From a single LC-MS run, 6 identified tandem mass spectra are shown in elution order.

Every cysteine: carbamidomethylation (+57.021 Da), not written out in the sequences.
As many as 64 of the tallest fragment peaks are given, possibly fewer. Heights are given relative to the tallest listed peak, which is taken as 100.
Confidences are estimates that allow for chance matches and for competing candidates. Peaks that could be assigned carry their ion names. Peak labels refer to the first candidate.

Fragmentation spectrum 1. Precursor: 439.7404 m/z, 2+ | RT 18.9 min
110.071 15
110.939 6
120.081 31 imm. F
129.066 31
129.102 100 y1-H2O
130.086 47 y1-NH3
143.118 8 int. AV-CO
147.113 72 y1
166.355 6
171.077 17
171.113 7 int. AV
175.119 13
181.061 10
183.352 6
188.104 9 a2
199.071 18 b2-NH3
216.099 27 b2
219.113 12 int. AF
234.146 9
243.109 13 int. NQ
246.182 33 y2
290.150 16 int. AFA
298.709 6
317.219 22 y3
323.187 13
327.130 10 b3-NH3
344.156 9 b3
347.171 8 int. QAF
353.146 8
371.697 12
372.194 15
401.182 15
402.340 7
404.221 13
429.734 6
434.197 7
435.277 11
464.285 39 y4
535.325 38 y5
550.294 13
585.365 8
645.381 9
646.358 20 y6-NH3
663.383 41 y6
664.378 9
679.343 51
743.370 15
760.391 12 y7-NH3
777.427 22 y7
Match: TNQAFAVK
Match probability: 0.99
From protein: Ribosomal protein S6 kinase alpha-5 (Rps6ka5, Q8C050)
Order not shown by the fragments: none

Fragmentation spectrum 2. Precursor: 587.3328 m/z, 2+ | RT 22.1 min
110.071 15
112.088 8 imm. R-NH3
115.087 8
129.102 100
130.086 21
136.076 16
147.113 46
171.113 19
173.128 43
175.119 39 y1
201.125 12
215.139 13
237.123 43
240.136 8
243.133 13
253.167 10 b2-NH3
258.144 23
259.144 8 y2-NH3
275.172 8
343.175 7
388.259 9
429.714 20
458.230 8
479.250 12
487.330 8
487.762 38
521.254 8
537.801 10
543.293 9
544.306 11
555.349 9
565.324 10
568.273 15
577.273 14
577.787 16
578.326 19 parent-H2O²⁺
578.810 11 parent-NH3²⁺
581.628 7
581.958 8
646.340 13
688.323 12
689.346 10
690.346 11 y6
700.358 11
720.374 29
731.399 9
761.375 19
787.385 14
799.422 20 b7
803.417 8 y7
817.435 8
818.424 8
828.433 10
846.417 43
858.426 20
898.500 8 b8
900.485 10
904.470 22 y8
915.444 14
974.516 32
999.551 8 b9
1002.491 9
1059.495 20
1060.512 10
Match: LRTLGEEVTR
Match probability: 0.99
From protein: Spectrin beta chain (Sptbn2, Q68FG2)
Order not shown by the fragments: L1-R2, G5-E7
Probably co-isolated: LGSGPDGAEEIK (2+, m/z 586.79): y1 147.113, b2 171.113, b3 258.144, y6 646.340, y9 915.444, y11 1059.495

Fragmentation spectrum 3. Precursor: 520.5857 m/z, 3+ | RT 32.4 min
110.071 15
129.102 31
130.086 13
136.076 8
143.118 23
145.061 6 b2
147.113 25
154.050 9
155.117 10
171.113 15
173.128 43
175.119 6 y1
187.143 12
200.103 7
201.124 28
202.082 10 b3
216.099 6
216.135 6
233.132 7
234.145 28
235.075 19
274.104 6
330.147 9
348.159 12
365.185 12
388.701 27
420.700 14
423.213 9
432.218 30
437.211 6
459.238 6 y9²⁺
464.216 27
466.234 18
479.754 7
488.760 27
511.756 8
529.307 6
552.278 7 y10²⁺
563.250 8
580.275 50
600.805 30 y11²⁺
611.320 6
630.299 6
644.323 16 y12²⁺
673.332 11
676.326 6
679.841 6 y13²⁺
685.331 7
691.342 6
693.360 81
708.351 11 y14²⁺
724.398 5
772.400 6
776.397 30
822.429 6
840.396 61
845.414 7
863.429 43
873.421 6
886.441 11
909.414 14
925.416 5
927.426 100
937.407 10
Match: SGGASPWWAAGGRGSR
Match probability: 0.90
From protein: NAD(+) hydrolase SARM1 (Sarm1, Q6PDS3)
Order not shown by the fragments: S1-G2, W8-S15
Probably co-isolated: LSM[Oxidation]INTMSK (2+, m/z 520.76): y1 147.113, b2 201.124, y2 234.145, b3 348.159, y3 365.185, y4 466.234, y5 580.275, y6 693.360, y7 840.396, y8 927.426

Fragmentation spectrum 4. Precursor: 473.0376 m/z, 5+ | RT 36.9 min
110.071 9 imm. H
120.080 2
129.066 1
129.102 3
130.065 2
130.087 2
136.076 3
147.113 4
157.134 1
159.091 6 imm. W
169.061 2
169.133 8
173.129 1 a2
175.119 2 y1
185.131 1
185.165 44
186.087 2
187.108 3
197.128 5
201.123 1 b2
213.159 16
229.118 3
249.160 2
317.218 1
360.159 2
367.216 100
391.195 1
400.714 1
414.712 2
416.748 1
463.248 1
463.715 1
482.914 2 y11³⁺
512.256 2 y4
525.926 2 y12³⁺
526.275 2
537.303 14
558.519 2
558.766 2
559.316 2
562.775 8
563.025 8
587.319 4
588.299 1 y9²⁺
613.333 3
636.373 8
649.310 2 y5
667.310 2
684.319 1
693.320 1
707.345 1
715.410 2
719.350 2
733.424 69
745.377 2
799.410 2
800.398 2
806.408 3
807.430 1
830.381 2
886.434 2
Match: LSRDQWEDRIQVWHAEHR
Match probability: 0.90
From protein: Ezrin (Ezr, P26040)
Order not shown by the fragments: L1-S2, R3-W6, D8-R9, I10-W13, A15-H17

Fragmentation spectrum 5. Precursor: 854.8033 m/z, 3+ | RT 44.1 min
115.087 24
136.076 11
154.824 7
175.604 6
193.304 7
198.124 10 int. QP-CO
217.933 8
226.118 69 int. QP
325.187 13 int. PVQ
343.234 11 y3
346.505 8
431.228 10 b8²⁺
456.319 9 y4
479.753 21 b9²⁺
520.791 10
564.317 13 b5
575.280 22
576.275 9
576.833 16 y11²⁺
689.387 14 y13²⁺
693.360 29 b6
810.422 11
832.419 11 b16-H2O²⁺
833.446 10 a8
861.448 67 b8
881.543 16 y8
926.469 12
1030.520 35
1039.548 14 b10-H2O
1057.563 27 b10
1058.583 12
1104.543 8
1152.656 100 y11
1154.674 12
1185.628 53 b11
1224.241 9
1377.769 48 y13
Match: LLEHAEPAPVQPQPSSPQTVLPVK
Match probability: 0.90
From protein: Ubiquitin-protein ligase E3B (Ube3b, Q9ES34)
Order not shown by the fragments: L1-A5, P7-A8, P12-Q13, P14-S16, P17-V20, P22-K24

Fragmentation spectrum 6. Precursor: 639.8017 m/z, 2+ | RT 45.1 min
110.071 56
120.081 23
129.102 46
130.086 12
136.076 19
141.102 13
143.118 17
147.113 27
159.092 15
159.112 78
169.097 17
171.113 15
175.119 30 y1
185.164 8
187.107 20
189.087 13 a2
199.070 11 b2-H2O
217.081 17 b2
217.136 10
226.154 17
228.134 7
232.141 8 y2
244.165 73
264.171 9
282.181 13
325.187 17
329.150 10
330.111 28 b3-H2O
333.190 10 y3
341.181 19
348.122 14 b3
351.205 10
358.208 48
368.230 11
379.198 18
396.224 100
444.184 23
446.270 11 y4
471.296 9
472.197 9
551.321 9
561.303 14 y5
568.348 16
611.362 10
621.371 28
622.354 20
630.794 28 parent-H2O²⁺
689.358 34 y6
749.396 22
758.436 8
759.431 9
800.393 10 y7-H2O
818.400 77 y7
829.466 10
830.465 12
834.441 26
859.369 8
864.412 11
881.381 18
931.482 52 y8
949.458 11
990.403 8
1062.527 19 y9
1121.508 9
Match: DTMLEQDITGR
Match probability: 0.99
From protein: Dystonin (Dst, Q91ZU6)
Order not shown by the fragments: D1-T2

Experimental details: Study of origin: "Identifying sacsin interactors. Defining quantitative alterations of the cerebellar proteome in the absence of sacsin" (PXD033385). The study's record names Homo sapiens and Mus musculus. Recorded for this sample: strain: C57BL/6; material: cerebellum; genotype: Sacs knockout; extract: whole tissue lysate (8 M urea); method: Orbitrap Exploris 480. The sample was digested using trypsin. Fragmentation by HCD.